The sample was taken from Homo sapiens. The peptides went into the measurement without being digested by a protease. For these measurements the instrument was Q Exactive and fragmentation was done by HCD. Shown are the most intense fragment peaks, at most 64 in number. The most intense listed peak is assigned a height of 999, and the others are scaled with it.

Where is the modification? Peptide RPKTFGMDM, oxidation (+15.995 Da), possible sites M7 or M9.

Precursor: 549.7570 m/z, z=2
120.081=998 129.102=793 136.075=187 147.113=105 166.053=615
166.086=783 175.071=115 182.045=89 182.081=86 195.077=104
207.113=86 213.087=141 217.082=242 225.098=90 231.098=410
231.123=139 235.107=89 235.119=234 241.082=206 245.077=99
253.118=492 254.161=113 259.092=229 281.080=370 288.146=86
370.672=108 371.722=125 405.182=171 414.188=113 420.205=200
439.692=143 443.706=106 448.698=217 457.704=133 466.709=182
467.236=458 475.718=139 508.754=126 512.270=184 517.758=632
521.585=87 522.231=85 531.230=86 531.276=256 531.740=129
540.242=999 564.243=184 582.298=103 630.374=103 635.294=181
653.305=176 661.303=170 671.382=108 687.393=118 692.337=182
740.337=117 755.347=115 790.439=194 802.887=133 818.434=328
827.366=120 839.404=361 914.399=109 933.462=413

The modification must be on M9, not on M7, to fit y1 at 166.053, b8 2+ at 467.236 and b8 at 933.462. site: M9 | peptide: RPKTFGMDM[Oxidation].

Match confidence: secure
Peak identities:
120.08 imm. F
166.05 y1
217.08 y2-CH4SO
254.16 b2
281.08 y2
467.24 b8 2+
517.76 precursor-CH4SO 2+
630.37 b5
687.39 b6
790.44 a7
818.43 b7
933.46 b8